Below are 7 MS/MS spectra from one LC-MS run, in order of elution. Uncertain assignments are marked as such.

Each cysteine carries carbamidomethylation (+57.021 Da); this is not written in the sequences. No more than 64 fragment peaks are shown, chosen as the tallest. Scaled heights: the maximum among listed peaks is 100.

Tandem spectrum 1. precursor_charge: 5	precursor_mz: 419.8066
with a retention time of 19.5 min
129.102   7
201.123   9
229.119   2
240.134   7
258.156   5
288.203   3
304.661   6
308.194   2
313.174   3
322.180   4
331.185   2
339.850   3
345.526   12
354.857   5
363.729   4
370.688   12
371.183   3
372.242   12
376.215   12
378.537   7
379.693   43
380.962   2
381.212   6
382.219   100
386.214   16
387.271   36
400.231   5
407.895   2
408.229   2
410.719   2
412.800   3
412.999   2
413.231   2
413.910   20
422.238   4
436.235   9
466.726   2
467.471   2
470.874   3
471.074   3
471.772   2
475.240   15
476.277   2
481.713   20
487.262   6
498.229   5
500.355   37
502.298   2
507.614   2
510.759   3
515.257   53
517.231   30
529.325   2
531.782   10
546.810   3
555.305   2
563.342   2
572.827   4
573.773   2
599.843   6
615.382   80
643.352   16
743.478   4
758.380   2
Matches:
1. KKERYDEIANEM[Oxidation]RHM[Oxidation]L (0.90)
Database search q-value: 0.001
Stretches of unproven order: E3-D6, N10-L16
Peak identities:
129.102   7 <b2++>
201.123   9 <?>
229.119   2 <?>
240.134   7 <?>
258.156   5 <?>
288.203   3 <?>
304.661   6 <?>
308.194   2 <?>
313.174   3 <?>
322.180   4 <?>
331.185   2 <?>
339.850   3 <?>
345.526   12 <?>
354.857   5 <b8+++>
363.729   4 <?>
370.688   12 <?>
371.183   3 <?>
372.242   12 <?>
376.215   12 <?>
378.537   7 <b9+++>
379.693   43 <?>
380.962   2 <?>
381.212   6 <?>
382.219   100 <?>
386.214   16 <?>
387.271   36 <?>
400.231   5 <?>
407.895   2 <?>
408.229   2 <?>
410.719   2 <b6++>
412.800   3 <?>
412.999   2 <?>
413.231   2 <?>
413.910   20 <?>
422.238   4 <?>
436.235   9 <?>
466.726   2 <b7-NH3++>
467.471   2 <?>
470.874   3 <?>
471.074   3 <?>
471.772   2 <?>
475.240   15 <b7++>
476.277   2 <?>
481.713   20 <y7++>
487.262   6 <?>
498.229   5 <?>
500.355   37 <?>
502.298   2 <?>
507.614   2 <?>
510.759   3 <?>
515.257   53 <?>
517.231   30 <y8++>
529.325   2 <?>
531.782   10 <b8++>
546.810   3 <?>
555.305   2 <?>
563.342   2 <?>
572.827   4 <?>
573.773   2 <y9++>
599.843   6 <?>
615.382   80 <?>
643.352   16 <?>
743.478   4 <?>
758.380   2 <?>

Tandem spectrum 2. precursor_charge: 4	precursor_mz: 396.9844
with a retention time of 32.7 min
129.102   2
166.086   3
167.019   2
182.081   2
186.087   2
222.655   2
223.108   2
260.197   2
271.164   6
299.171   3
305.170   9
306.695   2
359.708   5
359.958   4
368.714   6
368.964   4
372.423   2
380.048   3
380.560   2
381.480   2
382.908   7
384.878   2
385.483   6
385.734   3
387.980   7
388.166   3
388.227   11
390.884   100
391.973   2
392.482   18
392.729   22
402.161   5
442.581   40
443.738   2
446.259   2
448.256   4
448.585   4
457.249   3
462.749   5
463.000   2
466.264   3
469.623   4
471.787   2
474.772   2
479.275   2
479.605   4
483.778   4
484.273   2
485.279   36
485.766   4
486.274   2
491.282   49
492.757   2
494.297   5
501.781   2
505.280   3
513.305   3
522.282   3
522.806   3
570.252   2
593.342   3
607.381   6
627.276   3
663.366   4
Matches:
1. RLRDTRDILADKL (0.85)
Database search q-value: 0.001
Stretches of unproven order: R1-D4, T5-D7, A10-D11
Peak identities:
129.102   2 <?>
166.086   3 <?>
167.019   2 <?>
182.081   2 <?>
186.087   2 <?>
222.655   2 <?>
223.108   2 <?>
260.197   2 <y2+>
271.164   6 <b4++>
299.171   3 <?>
305.170   9 <b7+++>
306.695   2 <?>
359.708   5 <?>
359.958   4 <?>
368.714   6 <?>
368.964   4 <?>
372.423   2 <?>
380.048   3 <?>
380.560   2 <b9+++>
381.480   2 <?>
382.908   7 <?>
384.878   2 <?>
385.483   6 <?>
385.734   3 <?>
387.980   7 <?>
388.166   3 <?>
388.227   11 <?>
390.884   100 <?>
391.973   2 <?>
392.482   18 <p-H2O++++>
392.729   22 <p-NH3++++>
402.161   5 <?>
442.581   40 <b11+++>
443.738   2 <?>
446.259   2 <y4+>
448.256   4 <?>
448.585   4 <?>
457.249   3 <b7++>
462.749   5 <?>
463.000   2 <?>
466.264   3 <?>
469.623   4 <?>
471.787   2 <?>
474.772   2 <?>
479.275   2 <?>
479.605   4 <?>
483.778   4 <?>
484.273   2 <?>
485.279   36 <b12+++>
485.766   4 <?>
486.274   2 <?>
491.282   49 <?>
492.757   2 <?>
494.297   5 <?>
501.781   2 <?>
505.280   3 <b8-NH3++>
513.305   3 <?>
522.282   3 <?>
522.806   3 <y9++>
570.252   2 <?>
593.342   3 <?>
607.381   6 <?>
627.276   3 <?>
663.366   4 <b11++>

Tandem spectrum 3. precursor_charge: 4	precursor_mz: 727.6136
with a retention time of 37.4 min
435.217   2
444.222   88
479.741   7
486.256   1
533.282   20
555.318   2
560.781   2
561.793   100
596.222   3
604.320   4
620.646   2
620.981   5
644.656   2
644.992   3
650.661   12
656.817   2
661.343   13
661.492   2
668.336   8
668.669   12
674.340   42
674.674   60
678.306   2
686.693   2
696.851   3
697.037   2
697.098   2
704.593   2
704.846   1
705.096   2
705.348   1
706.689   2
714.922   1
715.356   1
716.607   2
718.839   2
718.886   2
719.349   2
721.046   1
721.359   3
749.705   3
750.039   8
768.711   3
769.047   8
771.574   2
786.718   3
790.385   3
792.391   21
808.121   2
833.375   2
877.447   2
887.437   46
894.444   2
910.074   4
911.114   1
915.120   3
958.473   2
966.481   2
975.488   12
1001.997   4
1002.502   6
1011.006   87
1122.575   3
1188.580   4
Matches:
1. EVEAGPDGRSKAVNVTGPGGAAPEGAPRNF (0.60)
Peak identities:
435.217   2 <y8-H2O++>
444.222   88 <y8++>
479.741   7 <y9++>
486.256   1 <?>
533.282   20 <y4+>
555.318   2 <?>
560.781   2 <?>
561.793   100 <?>
596.222   3 <?>
604.320   4 <y5+>
620.646   2 <?>
620.981   5 <?>
644.656   2 <?>
644.992   3 <?>
650.661   12 <b21+++>
656.817   2 <?>
661.343   13 <y6+>
661.492   2 <?>
668.336   8 <?>
668.669   12 <?>
674.340   42 <b22+++>
674.674   60 <b22+++ 13C>
678.306   2 <?>
686.693   2 <?>
696.851   3 <b14-H2O++>
697.037   2 <?>
697.098   2 <?>
704.593   2 <?>
704.846   1 <?>
705.096   2 <?>
705.348   1 <?>
706.689   2 <b23+++>
714.922   1 <?>
715.356   1 <?>
716.607   2 <?>
718.839   2 <?>
718.886   2 <?>
719.349   2 <?>
721.046   1 <?>
721.359   3 <?>
749.705   3 <b24+++>
750.039   8 <b24+++ 13C>
768.711   3 <b25+++>
769.047   8 <b25+++ 13C>
771.574   2 <?>
786.718   3 <?>
790.385   3 <y7+>
792.391   21 <b26+++>
808.121   2 <?>
833.375   2 <?>
877.447   2 <?>
887.437   46 <y8+>
894.444   2 <?>
910.074   4 <?>
911.114   1 <?>
915.120   3 <?>
958.473   2 <y9+>
966.481   2 <b21-H2O++>
975.488   12 <b21++>
1001.997   4 <b22-H2O++>
1002.502   6 <b22-NH3++>
1011.006   87 <b22++>
1122.575   3 <?>
1188.580   4 <?>

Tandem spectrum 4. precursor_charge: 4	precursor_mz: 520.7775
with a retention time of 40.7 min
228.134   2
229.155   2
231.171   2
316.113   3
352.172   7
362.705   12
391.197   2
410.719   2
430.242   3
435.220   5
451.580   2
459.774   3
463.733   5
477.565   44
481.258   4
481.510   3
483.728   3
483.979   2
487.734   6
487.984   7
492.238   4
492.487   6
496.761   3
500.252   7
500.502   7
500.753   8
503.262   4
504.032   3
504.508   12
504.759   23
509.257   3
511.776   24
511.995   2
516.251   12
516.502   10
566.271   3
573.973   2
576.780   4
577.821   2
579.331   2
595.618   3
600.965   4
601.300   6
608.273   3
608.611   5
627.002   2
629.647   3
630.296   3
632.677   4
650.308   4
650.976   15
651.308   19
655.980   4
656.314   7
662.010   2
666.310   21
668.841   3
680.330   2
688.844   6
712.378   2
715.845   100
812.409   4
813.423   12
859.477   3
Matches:
1. TGHLVHVAIPESRGQHVGW (0.60)
Peak identities:
228.134   2 <?>
229.155   2 <?>
231.171   2 <?>
316.113   3 <?>
352.172   7 <?>
362.705   12 <?>
391.197   2 <?>
410.719   2 <?>
430.242   3 <?>
435.220   5 <?>
451.580   2 <?>
459.774   3 <?>
463.733   5 <y8++>
477.565   44 <?>
481.258   4 <y17++++>
481.510   3 <y17++++ 13C>
483.728   3 <?>
483.979   2 <?>
487.734   6 <?>
487.984   7 <?>
492.238   4 <?>
492.487   6 <?>
496.761   3 <?>
500.252   7 <?>
500.502   7 <?>
500.753   8 <?>
503.262   4 <?>
504.032   3 <?>
504.508   12 <?>
504.759   23 <?>
509.257   3 <?>
511.776   24 <?>
511.995   2 <?>
516.251   12 <?>
516.502   10 <?>
566.271   3 <?>
573.973   2 <b16+++>
576.780   4 <y10++>
577.821   2 <b11++>
579.331   2 <?>
595.618   3 <?>
600.965   4 <?>
601.300   6 <?>
608.273   3 <?>
608.611   5 <?>
627.002   2 <?>
629.647   3 <?>
630.296   3 <?>
632.677   4 <?>
650.308   4 <?>
650.976   15 <?>
651.308   19 <?>
655.980   4 <?>
656.314   7 <?>
662.010   2 <?>
666.310   21 <?>
668.841   3 <y12++>
680.330   2 <?>
688.844   6 <?>
712.378   2 <?>
715.845   100 <?>
812.409   4 <?>
813.423   12 <?>
859.477   3 <?>

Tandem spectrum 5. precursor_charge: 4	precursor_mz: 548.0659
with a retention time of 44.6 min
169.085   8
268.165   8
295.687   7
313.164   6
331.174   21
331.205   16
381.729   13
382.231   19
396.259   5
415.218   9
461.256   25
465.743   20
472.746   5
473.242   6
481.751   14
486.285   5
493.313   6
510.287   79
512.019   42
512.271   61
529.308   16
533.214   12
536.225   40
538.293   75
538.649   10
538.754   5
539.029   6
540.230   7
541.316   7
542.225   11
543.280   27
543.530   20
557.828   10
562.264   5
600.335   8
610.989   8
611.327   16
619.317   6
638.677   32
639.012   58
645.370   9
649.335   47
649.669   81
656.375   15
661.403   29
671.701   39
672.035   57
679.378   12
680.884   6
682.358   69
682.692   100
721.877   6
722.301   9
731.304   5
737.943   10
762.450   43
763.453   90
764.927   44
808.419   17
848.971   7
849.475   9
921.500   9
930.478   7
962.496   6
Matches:
1. KVPAPPAPAAAEASGIPRKVVY (0.90)
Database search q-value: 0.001
Stretches of unproven order: K1-A4, P8-A9, E12-Y22
Peak identities:
169.085   8 <?>
268.165   8 <?>
295.687   7 <b6++>
313.164   6 <?>
331.174   21 <?>
331.205   16 <b7++>
381.729   13 <?>
382.231   19 <?>
396.259   5 <b4+>
415.218   9 <?>
461.256   25 <?>
465.743   20 <?>
472.746   5 <?>
473.242   6 <?>
481.751   14 <?>
486.285   5 <b11++>
493.313   6 <b5+>
510.287   79 <y15+++>
512.019   42 <?>
512.271   61 <?>
529.308   16 <?>
533.214   12 <?>
536.225   40 <?>
538.293   75 <?>
538.649   10 <?>
538.754   5 <?>
539.029   6 <?>
540.230   7 <?>
541.316   7 <?>
542.225   11 <?>
543.280   27 <?>
543.530   20 <?>
557.828   10 <?>
562.264   5 <?>
600.335   8 <?>
610.989   8 <?>
611.327   16 <?>
619.317   6 <?>
638.677   32 <?>
639.012   58 <?>
645.370   9 <?>
649.335   47 <?>
649.669   81 <?>
656.375   15 <?>
661.403   29 <b7+>
671.701   39 <?>
672.035   57 <?>
679.378   12 <?>
680.884   6 <y13++>
682.358   69 <?>
682.692   100 <?>
721.877   6 <?>
722.301   9 <?>
731.304   5 <?>
737.943   10 <?>
762.450   43 <?>
763.453   90 <?>
764.927   44 <y15++>
808.419   17 <?>
848.971   7 <y17++>
849.475   9 <y17++ 13C>
921.500   9 <?>
930.478   7 <?>
962.496   6 <?>

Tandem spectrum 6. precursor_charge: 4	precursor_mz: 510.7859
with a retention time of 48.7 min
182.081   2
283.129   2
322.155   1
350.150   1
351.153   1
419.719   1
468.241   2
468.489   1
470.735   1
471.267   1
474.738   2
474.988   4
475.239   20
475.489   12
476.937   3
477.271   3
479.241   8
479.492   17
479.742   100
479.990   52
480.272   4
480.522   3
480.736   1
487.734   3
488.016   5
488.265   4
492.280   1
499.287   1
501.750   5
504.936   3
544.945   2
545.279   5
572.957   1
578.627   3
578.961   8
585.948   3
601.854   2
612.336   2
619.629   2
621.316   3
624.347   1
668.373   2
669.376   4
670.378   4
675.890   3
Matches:
1. GLKPTDPEELKTLQTKEL (0.60)
Peak identities:
182.081   2 <?>
283.129   2 <?>
322.155   1 <?>
350.150   1 <?>
351.153   1 <?>
419.719   1 <b8++>
468.241   2 <?>
468.489   1 <?>
470.735   1 <?>
471.267   1 <?>
474.738   2 <?>
474.988   4 <?>
475.239   20 <b9-H2O++>
475.489   12 <?>
476.937   3 <y12+++>
477.271   3 <y12+++ 13C>
479.241   8 <?>
479.492   17 <?>
479.742   100 <?>
479.990   52 <?>
480.272   4 <?>
480.522   3 <?>
480.736   1 <?>
487.734   3 <?>
488.016   5 <?>
488.265   4 <?>
492.280   1 <?>
499.287   1 <?>
501.750   5 <?>
504.936   3 <?>
544.945   2 <?>
545.279   5 <?>
572.957   1 <?>
578.627   3 <?>
578.961   8 <?>
585.948   3 <?>
601.854   2 <y10++>
612.336   2 <b6+>
619.629   2 <?>
621.316   3 <?>
624.347   1 <?>
668.373   2 <?>
669.376   4 <?>
670.378   4 <?>
675.890   3 <?>

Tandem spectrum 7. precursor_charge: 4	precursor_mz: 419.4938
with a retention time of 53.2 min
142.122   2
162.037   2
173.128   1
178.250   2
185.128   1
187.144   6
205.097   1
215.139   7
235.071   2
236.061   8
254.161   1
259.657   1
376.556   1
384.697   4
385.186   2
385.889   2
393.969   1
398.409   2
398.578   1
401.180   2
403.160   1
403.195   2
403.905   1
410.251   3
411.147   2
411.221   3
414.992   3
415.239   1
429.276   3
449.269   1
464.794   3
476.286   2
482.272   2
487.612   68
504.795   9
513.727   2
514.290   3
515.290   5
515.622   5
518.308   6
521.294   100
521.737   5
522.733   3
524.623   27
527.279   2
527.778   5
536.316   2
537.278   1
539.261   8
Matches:
1. ITDRFNALEQVKKL (0.90)
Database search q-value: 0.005
Stretches of unproven order: R4-N6, L8-K13
Peak identities:
142.122   2 <?>
162.037   2 <?>
173.128   1 <?>
178.250   2 <?>
185.128   1 <AL internal>
187.144   6 <a2+>
205.097   1 <?>
215.139   7 <b2+>
235.071   2 <?>
236.061   8 <?>
254.161   1 <?>
259.657   1 <?>
376.556   1 <?>
384.697   4 <?>
385.186   2 <?>
385.889   2 <?>
393.969   1 <?>
398.409   2 <?>
398.578   1 <?>
401.180   2 <?>
403.160   1 <?>
403.195   2 <?>
403.905   1 <?>
410.251   3 <?>
411.147   2 <?>
411.221   3 <?>
414.992   3 <p-H2O++++>
415.239   1 <p-NH3++++>
429.276   3 <y7++>
449.269   1 <y11+++>
464.794   3 <y8++>
476.286   2 <?>
482.272   2 <?>
487.612   68 <y12+++>
504.795   9 <?>
513.727   2 <?>
514.290   3 <?>
515.290   5 <b13+++>
515.622   5 <b13+++ 13C>
518.308   6 <?>
521.294   100 <y13+++>
521.737   5 <?>
522.733   3 <?>
524.623   27 <?>
527.279   2 <?>
527.778   5 <?>
536.316   2 <?>
537.278   1 <?>
539.261   8 <?>

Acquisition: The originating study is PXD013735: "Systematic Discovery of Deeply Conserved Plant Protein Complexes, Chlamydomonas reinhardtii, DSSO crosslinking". The sample was obtained from Chlamydomonas reinhardtii. Conditions of this sample: run type: fraction series; strain: UTEX 90; material: whole-cell native extract; treatment: DSSO crosslinking (0.5 mM, 1 hour); extract: size exclusion chromatography fraction of native extract; fraction: SEC fraction 15. Protease used: chymotrypsin. Note that the data were acquired on Orbitrap Fusion Lumos with CID fragmentation.